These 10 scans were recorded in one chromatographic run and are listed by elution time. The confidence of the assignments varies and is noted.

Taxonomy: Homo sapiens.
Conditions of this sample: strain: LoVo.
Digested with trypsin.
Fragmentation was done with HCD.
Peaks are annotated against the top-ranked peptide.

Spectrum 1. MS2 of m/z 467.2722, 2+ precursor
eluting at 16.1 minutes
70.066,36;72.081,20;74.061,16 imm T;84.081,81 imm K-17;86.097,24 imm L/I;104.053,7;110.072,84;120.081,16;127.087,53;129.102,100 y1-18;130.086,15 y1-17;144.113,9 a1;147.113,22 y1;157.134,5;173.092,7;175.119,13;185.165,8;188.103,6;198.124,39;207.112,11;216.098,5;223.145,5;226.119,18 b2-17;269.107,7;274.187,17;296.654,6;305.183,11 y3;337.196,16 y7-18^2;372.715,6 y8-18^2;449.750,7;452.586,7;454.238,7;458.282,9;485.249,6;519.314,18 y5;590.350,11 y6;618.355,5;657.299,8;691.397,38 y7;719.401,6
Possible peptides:
* (+43.01)-KATATISAK - 0.99
Theoretical neutral mass: 932.5291 Da
Error: +0.8 ppm
Organism: Homo sapiens

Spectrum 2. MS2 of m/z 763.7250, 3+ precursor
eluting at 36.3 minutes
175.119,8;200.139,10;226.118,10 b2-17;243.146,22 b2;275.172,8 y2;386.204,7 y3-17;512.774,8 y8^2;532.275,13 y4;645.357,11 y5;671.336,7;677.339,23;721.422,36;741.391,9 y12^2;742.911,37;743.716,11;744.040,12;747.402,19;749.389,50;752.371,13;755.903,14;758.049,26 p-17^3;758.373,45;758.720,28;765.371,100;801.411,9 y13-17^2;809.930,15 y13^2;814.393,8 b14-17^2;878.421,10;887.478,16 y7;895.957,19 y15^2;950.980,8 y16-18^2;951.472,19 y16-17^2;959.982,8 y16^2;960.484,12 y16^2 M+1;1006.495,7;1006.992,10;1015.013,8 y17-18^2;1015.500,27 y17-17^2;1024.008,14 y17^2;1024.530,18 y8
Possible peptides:
* (+43.01)-AKQQGDHSLKEHELLEQQK - 0.99
Theoretical neutral mass: 2288.1509 Da
Error: +1.0 ppm
Organism: Homo sapiens

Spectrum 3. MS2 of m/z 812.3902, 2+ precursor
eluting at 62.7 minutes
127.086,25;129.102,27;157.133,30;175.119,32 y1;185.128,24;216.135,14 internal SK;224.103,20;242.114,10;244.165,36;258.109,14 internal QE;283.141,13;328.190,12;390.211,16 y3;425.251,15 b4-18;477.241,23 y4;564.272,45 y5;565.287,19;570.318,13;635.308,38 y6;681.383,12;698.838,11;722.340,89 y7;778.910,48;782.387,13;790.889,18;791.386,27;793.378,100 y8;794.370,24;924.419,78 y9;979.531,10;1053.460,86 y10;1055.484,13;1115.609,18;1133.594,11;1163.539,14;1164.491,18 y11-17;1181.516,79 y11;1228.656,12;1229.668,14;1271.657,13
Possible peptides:
* (+43.01)-ALSKQEMASASSSQR - 0.95
Theoretical neutral mass: 1622.7682 Da
Error: -1.5 ppm

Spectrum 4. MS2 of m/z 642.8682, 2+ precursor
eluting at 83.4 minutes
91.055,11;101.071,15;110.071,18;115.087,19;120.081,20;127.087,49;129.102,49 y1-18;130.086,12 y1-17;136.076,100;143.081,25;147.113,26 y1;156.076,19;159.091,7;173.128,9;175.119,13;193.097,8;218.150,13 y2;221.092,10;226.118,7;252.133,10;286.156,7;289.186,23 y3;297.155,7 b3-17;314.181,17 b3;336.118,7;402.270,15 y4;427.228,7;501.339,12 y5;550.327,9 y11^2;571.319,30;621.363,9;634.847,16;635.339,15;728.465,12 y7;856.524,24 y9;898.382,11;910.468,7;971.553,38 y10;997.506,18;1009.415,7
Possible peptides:
* (+43.01)-AAKDGANIVIAAK - 0.99
Theoretical neutral mass: 1283.7197 Da
Error: +1.6 ppm
Organism: Homo sapiens

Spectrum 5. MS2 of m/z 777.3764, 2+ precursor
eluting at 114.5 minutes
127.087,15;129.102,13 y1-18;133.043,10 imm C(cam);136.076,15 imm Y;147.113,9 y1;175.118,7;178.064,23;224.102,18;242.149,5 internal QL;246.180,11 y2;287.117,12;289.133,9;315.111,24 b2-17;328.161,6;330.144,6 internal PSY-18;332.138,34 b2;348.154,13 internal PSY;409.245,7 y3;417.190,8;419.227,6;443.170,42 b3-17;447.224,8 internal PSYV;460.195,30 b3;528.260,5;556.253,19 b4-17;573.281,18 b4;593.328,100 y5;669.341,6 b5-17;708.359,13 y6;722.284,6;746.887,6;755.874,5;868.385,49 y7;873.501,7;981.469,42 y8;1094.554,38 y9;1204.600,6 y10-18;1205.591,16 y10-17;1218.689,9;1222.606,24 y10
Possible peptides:
* (+43.01)-C(+57.02)KQLIC(+57.02)DPSYVK - 0.95
Theoretical neutral mass: 1552.7378 Da
Error: +0.3 ppm
Organism: Homo sapiens

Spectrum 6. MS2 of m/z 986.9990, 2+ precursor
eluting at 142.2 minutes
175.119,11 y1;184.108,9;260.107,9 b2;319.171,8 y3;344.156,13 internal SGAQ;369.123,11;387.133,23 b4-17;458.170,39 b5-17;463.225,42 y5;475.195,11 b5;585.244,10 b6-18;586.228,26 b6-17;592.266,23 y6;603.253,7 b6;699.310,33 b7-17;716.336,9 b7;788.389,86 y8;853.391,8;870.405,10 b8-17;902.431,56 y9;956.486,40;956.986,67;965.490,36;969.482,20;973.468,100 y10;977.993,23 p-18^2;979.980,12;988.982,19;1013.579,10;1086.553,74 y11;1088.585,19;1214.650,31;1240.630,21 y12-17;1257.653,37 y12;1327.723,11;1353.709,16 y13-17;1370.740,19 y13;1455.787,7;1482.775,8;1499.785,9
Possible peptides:
* QMSGAQIK(+43.01)IANPVEGSSGR - 0.99
Theoretical neutral mass: 1971.9796 Da
Error: +1.9 ppm
Organism: Homo sapiens

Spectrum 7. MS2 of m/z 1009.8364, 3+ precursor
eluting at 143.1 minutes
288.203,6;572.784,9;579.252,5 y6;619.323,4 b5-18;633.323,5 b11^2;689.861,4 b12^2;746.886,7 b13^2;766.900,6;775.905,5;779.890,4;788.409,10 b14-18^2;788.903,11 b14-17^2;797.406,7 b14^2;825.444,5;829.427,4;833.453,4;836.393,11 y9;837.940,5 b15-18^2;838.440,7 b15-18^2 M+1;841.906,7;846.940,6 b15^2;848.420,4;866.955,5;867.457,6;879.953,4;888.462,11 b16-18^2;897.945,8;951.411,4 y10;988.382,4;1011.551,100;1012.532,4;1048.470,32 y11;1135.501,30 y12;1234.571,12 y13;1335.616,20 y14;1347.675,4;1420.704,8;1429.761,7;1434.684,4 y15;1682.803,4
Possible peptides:
* (+43.01)-LKTNHIGHTGYLNTVTVSPDGSLC(+57.02)ASGGK - 0.90
Theoretical neutral mass: 3026.4880 Da
Error: -0.2 ppm
Organism: Homo sapiens

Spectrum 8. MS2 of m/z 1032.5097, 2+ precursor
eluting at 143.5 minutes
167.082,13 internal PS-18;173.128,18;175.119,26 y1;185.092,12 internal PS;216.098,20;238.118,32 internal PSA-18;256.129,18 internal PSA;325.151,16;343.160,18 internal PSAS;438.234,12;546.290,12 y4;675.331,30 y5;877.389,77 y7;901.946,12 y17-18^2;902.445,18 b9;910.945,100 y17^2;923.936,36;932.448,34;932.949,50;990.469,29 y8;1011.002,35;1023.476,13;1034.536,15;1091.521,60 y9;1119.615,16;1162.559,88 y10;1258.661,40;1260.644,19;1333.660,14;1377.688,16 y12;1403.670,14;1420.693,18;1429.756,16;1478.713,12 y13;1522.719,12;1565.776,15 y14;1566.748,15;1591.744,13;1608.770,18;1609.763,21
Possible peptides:
* (+43.01)-SLPSASTSKATISDEEIER - 0.50
* SLPSASTSK(+43.01)ATISDEEIER - 0.45
The fragments leave the site open.
Organism: Homo sapiens

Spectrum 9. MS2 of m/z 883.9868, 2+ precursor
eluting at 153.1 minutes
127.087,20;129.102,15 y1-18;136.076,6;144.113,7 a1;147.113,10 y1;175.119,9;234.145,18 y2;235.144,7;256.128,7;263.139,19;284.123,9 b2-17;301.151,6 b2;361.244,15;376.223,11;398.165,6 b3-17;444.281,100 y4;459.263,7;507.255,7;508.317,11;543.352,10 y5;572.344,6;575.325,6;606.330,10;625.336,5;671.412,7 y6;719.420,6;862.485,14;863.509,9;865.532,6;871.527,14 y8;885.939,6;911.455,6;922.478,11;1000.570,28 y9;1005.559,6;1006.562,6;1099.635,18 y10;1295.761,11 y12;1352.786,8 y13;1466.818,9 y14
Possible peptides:
* (+43.01)-KENGPVVETVQVPLSK - 0.99
Theoretical neutral mass: 1765.9574 Da
Error: +0.9 ppm
Organism: Homo sapiens

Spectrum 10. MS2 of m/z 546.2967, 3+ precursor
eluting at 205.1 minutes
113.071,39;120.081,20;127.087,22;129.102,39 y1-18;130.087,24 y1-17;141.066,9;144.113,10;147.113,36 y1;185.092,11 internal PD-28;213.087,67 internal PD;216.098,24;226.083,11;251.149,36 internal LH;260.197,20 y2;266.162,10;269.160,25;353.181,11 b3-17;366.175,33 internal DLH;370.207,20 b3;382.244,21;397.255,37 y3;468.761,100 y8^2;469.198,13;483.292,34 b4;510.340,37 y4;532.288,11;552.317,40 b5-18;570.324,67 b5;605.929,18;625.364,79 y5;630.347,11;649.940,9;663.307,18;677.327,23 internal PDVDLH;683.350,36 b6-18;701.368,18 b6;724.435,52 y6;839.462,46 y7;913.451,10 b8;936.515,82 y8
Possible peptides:
* (+43.01)-TPKISMPDVDLHLK - 0.99
Theoretical neutral mass: 1635.8654 Da
Error: +1.7 ppm
Organism: Homo sapiens